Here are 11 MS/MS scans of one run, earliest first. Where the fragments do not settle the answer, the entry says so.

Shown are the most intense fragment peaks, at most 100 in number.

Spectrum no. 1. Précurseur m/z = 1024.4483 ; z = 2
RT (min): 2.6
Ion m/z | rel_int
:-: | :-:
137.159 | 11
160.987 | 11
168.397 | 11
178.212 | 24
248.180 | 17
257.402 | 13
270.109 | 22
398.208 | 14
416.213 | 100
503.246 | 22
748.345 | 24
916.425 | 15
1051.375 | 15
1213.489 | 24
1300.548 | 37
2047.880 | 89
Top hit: KDSGSSSVSSTSSSSSSSPGDK (prob. 0.60)
Explained peaks:
ion	m/z
int PGD	270.109
y4-H2O+	398.208
y4+	416.213
y5+	503.246
b8+	748.345
y14+	1300.548
precursor+	2047.880

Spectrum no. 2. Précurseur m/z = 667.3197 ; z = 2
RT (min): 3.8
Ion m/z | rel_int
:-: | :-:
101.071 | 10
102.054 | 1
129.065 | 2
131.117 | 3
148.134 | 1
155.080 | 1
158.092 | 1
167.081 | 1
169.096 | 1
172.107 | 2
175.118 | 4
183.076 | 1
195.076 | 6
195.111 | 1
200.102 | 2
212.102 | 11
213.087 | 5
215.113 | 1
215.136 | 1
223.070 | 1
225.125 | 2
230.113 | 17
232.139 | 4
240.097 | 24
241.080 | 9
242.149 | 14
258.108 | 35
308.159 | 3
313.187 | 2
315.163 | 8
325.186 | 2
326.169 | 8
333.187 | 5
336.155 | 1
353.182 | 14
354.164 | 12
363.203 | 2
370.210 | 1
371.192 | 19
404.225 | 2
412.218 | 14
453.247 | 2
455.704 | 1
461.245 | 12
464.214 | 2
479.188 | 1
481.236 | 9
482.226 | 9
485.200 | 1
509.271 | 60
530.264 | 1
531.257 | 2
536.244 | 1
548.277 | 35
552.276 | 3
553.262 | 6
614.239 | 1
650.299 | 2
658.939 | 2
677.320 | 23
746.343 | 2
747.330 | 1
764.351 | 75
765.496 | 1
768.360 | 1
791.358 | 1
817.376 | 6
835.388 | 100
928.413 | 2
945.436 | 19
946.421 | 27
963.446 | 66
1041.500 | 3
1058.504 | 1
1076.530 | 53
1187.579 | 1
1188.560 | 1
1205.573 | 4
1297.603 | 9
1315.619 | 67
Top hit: QEIQASESGATGR (prob. 0.99)
Share of listed intensity explained: 72%
Explained peaks:
ion	m/z
a1+	101.071
imm(E)	102.054
int GA	129.065
y1-NH3+	158.092
int QA-CO	172.107
y1+	175.118
int QA	200.102
y2-NH3+	215.113
a2+	230.113
y2+	232.139
b2-H2O+	240.097
b2-NH3+	241.080
int IQ	242.149
b2+	258.108
int IQA	313.187
y3+	333.187
b3-H2O+	353.182
b3-NH3+	354.164
b3+	371.192
y4+	404.225
y5+	461.245
b4-H2O+	481.236
y10++	482.226
y6-H2O+	530.264
y6+	548.277
b5-H2O+	552.276
b5-NH3+	553.262
y7+	677.320
y8-H2O+	746.343
y8-NH3+	747.330
y8+	764.351
y9-H2O+	817.376
y9+	835.388
y10-H2O+	945.436
y10-NH3+	946.421
y10+	963.446
y11+	1076.530
y12+	1205.573

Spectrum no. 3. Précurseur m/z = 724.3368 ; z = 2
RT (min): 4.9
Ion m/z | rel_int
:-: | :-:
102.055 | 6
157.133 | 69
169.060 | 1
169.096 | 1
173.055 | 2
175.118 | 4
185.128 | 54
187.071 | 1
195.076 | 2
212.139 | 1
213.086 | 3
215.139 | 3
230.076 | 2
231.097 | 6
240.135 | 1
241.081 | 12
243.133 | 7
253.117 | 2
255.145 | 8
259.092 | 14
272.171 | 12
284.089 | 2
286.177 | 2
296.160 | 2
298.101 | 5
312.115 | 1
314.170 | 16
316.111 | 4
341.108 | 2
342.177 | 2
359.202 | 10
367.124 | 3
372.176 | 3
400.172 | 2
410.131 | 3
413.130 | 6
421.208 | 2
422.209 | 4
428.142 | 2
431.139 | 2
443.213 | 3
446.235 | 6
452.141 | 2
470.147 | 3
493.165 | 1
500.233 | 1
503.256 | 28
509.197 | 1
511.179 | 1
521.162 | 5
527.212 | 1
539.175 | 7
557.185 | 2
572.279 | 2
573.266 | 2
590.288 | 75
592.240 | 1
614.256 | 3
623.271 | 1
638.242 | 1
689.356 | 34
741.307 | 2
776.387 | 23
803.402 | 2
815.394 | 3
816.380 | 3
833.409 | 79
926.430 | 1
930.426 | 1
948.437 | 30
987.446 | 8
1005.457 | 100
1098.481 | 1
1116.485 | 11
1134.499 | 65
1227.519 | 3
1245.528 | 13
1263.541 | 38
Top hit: ALEEGDGSVSGSSPR (prob. 0.99)
Share of listed intensity explained: 91%
Explained peaks:
ion	m/z
imm(E)	102.055
a2+	157.133
int EG-H2O	169.060
int GD	173.055
y1+	175.118
b2+	185.128
int EG	187.071
int LE-CO	215.139
int GDG	230.076
int EE-CO	231.097
int EE-H2O	241.081
int LE	243.133
y2-NH3+	255.145
int EE	259.092
y2+	272.171
a3+	286.177
b3-H2O+	296.160
int EEG-H2O	298.101
b3+	314.170
int EEG	316.111
y3-NH3+	342.177
y3+	359.202
int LEE	372.176
int EEGD	431.139
b4+	443.213
y4+	446.235
b5+	500.233
y5+	503.256
y6-H2O+	572.279
y6-NH3+	573.266
y6+	590.288
y13-H2O++	623.271
y7+	689.356
b8-H2O+	741.307
y8+	776.387
y9-H2O+	815.394
y9-NH3+	816.380
y9+	833.409
y10-H2O+	930.426
y10+	948.437
y11-H2O+	987.446
y11+	1005.457
y12-H2O+	1116.485
y12+	1134.499
y13-H2O+	1245.528
y13+	1263.541

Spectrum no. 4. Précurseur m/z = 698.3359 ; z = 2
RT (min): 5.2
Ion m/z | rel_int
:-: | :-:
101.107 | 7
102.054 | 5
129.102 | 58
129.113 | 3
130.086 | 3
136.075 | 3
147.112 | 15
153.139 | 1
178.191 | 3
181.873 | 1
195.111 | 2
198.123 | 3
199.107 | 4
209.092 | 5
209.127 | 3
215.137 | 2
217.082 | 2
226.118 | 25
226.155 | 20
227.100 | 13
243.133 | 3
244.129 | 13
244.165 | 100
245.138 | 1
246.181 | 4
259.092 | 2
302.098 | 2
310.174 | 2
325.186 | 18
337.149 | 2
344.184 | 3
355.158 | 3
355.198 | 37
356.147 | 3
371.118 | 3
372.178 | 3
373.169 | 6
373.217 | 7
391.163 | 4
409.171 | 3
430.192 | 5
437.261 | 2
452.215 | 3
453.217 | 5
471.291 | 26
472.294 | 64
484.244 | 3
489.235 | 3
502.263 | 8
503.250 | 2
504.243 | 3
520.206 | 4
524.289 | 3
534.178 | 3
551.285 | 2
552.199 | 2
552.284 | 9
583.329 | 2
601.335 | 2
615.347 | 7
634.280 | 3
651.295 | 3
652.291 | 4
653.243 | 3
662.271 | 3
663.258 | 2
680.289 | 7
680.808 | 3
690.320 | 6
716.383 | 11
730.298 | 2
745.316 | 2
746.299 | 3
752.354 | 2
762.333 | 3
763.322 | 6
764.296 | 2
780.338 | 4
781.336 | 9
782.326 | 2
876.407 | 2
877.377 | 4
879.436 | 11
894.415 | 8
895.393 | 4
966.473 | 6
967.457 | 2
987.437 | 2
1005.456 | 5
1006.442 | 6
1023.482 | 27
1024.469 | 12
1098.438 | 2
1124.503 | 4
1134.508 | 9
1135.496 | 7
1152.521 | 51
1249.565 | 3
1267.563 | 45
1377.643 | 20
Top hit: KDEGSYTLEEPK (prob. 0.99)
Share of listed intensity explained: 67%
Explained peaks:
ion	m/z
a1+	101.107
imm(E)	102.054
y1-H2O+	129.102
y1-NH3+	130.086
imm(Y)	136.075
y1+	147.112
int TL	215.137
b2-H2O+	226.118
y2-H2O+	226.155
b2-NH3+	227.100
int LE	243.133
b2+	244.129
y2+	244.165
int EE	259.092
int DEG	302.098
b3-H2O+	355.158
y3-H2O+	355.198
b3-NH3+	356.147
int LEE	372.178
b3+	373.169
int GSYT	409.171
b4+	430.192
y4-H2O+	484.244
y9-H2O++	503.250
y5+	615.347
y11++	634.280
a6+	652.291
b6-H2O+	662.271
b6-NH3+	663.258
b6+	680.289
y6+	716.383
b7-H2O+	763.322
b7-NH3+	764.296
b7+	781.336
b8-H2O+	876.407
b8-NH3+	877.377
y7+	879.436
b8+	894.415
y8+	966.473
b9-H2O+	1005.456
b9-NH3+	1006.442
b9+	1023.482
a10+	1124.503
b10-H2O+	1134.508
b10-NH3+	1135.496
b10+	1152.521
b11+	1249.565
y11+	1267.563

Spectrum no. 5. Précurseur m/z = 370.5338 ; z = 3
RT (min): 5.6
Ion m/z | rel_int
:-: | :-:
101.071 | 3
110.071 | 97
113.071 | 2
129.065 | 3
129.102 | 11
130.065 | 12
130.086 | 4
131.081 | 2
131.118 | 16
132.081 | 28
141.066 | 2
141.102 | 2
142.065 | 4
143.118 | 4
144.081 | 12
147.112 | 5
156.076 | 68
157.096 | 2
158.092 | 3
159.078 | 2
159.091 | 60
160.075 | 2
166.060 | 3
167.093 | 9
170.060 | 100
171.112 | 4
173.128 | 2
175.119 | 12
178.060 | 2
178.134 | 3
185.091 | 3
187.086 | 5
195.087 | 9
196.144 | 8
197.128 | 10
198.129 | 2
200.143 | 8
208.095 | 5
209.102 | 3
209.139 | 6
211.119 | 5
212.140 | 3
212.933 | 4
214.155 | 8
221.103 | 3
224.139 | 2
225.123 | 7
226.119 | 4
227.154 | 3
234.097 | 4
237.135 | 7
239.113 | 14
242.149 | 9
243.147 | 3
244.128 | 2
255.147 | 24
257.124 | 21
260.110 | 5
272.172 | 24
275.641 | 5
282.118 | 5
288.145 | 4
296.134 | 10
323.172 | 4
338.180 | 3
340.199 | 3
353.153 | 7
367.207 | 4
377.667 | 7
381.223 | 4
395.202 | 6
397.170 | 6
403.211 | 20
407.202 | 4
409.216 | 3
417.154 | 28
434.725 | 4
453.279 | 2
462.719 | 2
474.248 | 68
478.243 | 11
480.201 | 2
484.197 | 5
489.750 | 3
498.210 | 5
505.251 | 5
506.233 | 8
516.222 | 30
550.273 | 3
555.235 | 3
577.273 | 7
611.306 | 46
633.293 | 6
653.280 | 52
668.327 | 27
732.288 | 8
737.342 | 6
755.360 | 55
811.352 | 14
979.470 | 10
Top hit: LQLSGHAMPR (prob. 0.99)
Share of listed intensity explained: 37%
Explained peaks:
ion	m/z
imm(Q)	101.071
imm(H)	110.071
y1-NH3+	158.092
y1+	175.119
a2+	214.155
b2-H2O+	224.139
b2-NH3+	225.123
b2+	242.149
y2-NH3+	255.147
y2+	272.172
int SGH	282.118
int SGHA	353.153
int LSGH	395.202
y3+	403.211
y8++	434.725
y4+	474.248
y9-H2O++	489.750
y5+	611.306
y6+	668.327
y7-H2O+	737.342
y7+	755.360
y9-NH3+	979.470

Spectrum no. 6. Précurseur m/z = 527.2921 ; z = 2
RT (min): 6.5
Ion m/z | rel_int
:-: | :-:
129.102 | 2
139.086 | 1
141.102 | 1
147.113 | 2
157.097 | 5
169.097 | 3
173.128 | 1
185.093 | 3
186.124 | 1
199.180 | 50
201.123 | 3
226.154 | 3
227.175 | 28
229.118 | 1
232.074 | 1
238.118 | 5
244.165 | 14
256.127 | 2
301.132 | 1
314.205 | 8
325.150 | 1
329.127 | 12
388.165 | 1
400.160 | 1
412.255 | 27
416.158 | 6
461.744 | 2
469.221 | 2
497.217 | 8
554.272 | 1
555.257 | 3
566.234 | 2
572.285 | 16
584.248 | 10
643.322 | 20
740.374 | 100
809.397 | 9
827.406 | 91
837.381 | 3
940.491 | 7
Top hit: LLSPAC[Carbamidomethyl]PAPK (prob. 0.99)
Share of listed intensity explained: 94%
Explained peaks:
ion	m/z
y1-H2O+	129.102
int PA-CO	141.102
y1+	147.113
int SP-CO	157.097
int PA	169.097
int LS-CO	173.128
int SP	185.093
a2+	199.180
int LS	201.123
y2-H2O+	226.154
b2+	227.175
int AC[Carbamidomethyl]	232.074
int SPA-H2O	238.118
y2+	244.165
int SPA	256.127
b3+	314.205
int PAC[Carbamidomethyl]	329.127
y4+	412.255
int SPAC[Carbamidomethyl]	416.158
y9-H2O++	461.744
int PAC[Carbamidomethyl]PA	497.217
y5-NH3+	555.257
y5+	572.285
y6+	643.322
y7+	740.374
y8-H2O+	809.397
y8+	827.406
y9+	940.491

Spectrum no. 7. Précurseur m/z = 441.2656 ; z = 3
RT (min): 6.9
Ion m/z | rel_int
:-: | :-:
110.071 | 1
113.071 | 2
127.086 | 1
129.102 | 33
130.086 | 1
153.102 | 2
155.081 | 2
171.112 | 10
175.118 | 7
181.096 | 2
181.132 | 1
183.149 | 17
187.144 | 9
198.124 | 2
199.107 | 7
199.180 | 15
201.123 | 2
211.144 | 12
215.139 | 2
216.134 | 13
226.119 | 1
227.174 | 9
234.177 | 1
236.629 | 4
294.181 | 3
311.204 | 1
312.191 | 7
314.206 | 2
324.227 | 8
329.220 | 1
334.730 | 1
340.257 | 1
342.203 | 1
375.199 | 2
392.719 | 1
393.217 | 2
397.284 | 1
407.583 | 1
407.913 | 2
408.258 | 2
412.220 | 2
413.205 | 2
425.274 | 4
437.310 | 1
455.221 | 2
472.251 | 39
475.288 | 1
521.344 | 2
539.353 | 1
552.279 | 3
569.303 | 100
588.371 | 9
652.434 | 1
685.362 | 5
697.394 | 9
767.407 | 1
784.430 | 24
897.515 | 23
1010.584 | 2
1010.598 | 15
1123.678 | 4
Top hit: TPIILSKPPAER (prob. 0.99)
Share of listed intensity explained: 80%
Explained peaks:
ion	m/z
a2+	171.112
y1+	175.118
b2-H2O+	181.096
int PI-CO	183.149
int SK-H2O	198.124
b2+	199.107
int II-CO	199.180
int LS	201.123
int PI	211.144
int SK	216.134
int II	227.174
y4++	236.629
b3-H2O+	294.181
b3+	312.191
int ILS	314.206
int PII	324.227
int LSK	329.220
int IIL	340.257
y3+	375.199
y7++	392.719
y11+++	407.583
y11+++ 13C	407.913
b4+	425.274
int PIIL	437.310
y4-NH3+	455.221
y4+	472.251
y5-NH3+	552.279
y5+	569.303
int PIILSK	652.434
y6+	697.394
y7-NH3+	767.407
y7+	784.430
y8+	897.515
y9+	1010.598
y10+	1123.678

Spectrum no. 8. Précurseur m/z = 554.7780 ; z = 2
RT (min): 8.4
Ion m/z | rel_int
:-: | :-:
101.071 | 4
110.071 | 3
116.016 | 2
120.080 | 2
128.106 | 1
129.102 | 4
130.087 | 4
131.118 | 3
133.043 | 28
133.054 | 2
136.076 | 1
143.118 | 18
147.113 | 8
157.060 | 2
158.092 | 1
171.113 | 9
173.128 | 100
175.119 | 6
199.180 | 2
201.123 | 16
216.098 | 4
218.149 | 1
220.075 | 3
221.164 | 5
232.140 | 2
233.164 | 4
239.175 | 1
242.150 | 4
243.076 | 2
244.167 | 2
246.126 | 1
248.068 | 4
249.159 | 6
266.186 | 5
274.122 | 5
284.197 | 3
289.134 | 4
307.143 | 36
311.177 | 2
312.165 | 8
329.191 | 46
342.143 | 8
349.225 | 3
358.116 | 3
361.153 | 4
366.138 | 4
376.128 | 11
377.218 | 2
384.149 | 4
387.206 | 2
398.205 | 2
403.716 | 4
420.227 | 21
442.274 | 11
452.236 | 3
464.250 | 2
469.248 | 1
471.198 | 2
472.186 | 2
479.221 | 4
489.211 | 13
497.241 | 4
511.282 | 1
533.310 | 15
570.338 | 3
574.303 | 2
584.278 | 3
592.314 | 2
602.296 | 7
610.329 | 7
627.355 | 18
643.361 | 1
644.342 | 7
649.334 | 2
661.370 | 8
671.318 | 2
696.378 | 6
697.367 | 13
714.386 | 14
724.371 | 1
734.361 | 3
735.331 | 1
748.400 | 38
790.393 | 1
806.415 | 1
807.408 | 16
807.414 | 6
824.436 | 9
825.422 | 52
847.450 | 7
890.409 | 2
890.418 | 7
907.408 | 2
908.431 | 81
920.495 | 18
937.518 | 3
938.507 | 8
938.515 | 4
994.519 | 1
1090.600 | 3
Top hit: SLC[Carbamidomethyl]SQLLC[Carbamidomethyl]K (prob. 0.99)
Share of listed intensity explained: 52%
Explained peaks:
ion	m/z
imm(Q)	101.071
y1-H2O+	129.102
y1-NH3+	130.087
imm(C(cam))	133.043
y1+	147.113
a2+	173.128
b2+	201.123
int SQ	216.098
int C[Carbamidomethyl]S-CO	220.075
int QL	242.150
int LC[Carbamidomethyl]-CO	246.126
int C[Carbamidomethyl]S	248.068
int LC[Carbamidomethyl]	274.122
y2-H2O+	289.134
y2+	307.143
int C[Carbamidomethyl]SQ-H2O	358.116
b3+	361.153
int C[Carbamidomethyl]SQ	376.128
int LLC[Carbamidomethyl]	387.206
y3+	420.227
int LC[Carbamidomethyl]SQ	489.211
y4+	533.310
y5-NH3+	644.342
y5+	661.370
b6-H2O+	671.318
y6+	748.400
y7-H2O+	890.418
y7+	908.431

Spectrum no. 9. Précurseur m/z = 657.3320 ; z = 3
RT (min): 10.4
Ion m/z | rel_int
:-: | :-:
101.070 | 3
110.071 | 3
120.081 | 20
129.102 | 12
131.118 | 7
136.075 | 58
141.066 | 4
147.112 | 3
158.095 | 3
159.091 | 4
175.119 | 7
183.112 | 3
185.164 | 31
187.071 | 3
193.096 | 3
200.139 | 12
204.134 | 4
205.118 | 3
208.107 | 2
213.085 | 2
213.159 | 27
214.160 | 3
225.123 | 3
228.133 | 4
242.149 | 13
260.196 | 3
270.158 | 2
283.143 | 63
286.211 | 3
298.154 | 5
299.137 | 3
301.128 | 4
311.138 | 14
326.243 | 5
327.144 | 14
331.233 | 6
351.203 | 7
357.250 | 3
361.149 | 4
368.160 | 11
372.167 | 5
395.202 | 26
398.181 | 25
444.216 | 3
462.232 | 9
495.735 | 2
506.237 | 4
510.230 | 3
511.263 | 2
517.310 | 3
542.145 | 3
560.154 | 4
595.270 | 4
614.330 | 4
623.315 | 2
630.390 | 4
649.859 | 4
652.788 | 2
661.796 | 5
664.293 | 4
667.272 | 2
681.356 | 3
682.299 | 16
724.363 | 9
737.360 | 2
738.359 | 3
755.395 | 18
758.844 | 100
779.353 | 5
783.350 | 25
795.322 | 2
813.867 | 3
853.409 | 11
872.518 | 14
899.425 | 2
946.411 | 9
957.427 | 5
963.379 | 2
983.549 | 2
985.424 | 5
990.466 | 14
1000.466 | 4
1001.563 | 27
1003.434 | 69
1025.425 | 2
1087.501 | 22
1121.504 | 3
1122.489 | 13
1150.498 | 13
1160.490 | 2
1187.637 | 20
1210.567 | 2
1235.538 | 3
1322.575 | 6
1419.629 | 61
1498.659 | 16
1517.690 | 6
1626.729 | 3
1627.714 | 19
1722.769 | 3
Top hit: LVLQPPSNMHETLDGYR (prob. 0.99)
Share of listed intensity explained: 42%
Explained peaks:
ion	m/z
imm(Q)	101.070
imm(H)	110.071
imm(Y)	136.075
y1-NH3+	158.095
y1+	175.119
a2+	185.164
b2+	213.159
int LQ	242.149
int PSN	299.137
b3+	326.243
y3+	395.202
y8++	495.735
y4+	510.230
y5+	623.315
b6-H2O+	630.390
y11-H2O++	652.788
y11++	661.796
y6+	724.363
y13++	758.844
y14-H2O++	813.867
y7+	853.409
y8+	990.466
y9+	1121.504
y10+	1235.538
y11+	1322.575
y12+	1419.629
y13-H2O+	1498.659
y14-H2O+	1626.729
y14-NH3+	1627.714

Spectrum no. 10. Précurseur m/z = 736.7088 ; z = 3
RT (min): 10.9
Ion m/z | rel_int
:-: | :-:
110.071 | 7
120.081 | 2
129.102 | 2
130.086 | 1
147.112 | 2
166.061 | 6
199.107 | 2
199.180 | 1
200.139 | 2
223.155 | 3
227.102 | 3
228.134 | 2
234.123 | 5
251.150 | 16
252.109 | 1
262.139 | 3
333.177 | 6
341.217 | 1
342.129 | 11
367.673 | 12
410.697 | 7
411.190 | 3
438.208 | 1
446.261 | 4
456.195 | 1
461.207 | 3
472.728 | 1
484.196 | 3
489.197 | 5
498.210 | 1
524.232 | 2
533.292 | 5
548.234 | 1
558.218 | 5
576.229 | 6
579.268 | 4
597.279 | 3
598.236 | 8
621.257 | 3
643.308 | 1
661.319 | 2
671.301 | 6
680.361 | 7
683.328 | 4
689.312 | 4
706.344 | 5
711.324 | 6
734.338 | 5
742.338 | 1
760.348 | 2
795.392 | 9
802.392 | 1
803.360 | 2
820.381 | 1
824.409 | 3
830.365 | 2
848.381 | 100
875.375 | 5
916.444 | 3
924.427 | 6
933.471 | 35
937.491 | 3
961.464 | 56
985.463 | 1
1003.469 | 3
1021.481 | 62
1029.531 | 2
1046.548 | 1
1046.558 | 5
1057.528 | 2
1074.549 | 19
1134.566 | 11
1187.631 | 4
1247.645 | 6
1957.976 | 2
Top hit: IHC[Carbamidomethyl]SVHNIIIPEDFSIADK (prob. 0.99)
Share of listed intensity explained: 83%
Explained peaks:
ion	m/z
imm(H)	110.071
imm(F)	120.081
y1-H2O+	129.102
y1-NH3+	130.086
y1+	147.112
int PE-CO	199.107
int NI-CO	200.139
a2+	223.155
int PE	227.102
int NI	228.134
b2+	251.150
int HN	252.109
y2+	262.139
y3+	333.177
int NII	341.217
int PED	342.129
b6++	367.673
int SVHN	438.208
y4+	446.261
int HC[Carbamidomethyl]SV	484.196
int PEDF	489.197
b4+	498.210
y5+	533.292
int PEDFS	576.229
b5-H2O+	579.268
b5+	597.279
y6+	680.361
int PEDFSI	689.312
a6+	706.344
b6+	734.338
y7+	795.392
a7+	820.381
b7-H2O+	830.365
b7+	848.381
y8+	924.427
a8+	933.471
b8+	961.464
y9-H2O+	1003.469
y9+	1021.481
a9+	1046.558
b9-NH3+	1057.528
b9+	1074.549
y10+	1134.566
b10+	1187.631
y11+	1247.645
y17+	1957.976

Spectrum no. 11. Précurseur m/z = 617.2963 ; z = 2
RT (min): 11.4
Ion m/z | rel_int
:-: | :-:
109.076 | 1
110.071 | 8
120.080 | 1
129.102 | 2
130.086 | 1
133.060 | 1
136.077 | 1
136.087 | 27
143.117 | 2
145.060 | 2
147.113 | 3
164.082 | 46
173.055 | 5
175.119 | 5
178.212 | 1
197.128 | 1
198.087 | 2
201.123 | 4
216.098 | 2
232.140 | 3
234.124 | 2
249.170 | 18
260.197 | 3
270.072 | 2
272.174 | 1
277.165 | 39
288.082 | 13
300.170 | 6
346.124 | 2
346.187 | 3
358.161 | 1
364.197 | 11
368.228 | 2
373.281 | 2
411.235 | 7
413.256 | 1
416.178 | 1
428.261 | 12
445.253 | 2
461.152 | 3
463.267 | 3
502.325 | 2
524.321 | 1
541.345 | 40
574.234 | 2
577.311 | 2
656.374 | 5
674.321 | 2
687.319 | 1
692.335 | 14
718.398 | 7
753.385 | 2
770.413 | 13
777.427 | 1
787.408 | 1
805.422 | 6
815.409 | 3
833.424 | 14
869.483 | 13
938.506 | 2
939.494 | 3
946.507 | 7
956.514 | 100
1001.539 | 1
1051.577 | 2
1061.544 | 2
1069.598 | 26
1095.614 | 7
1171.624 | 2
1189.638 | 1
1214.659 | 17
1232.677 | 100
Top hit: DGDLDTDELLK (prob. 0.90)
Share of listed intensity explained: 11%
Explained peaks:
ion	m/z
y1-H2O+	129.102
y1-NH3+	130.086
a2+	145.060
y1+	147.113
b2+	173.055
y2+	260.197
b3-H2O+	270.072
b3+	288.082
y5-H2O++	300.170
y3+	373.281
y4+	502.325
y6+	718.398
y7-H2O+	815.409
y7+	833.424
y8+	946.507
y9+	1061.544

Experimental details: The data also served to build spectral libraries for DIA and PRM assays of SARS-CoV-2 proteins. The proteins underwent trypsin digestion. Source instrument: Orbitrap Fusion Lumos.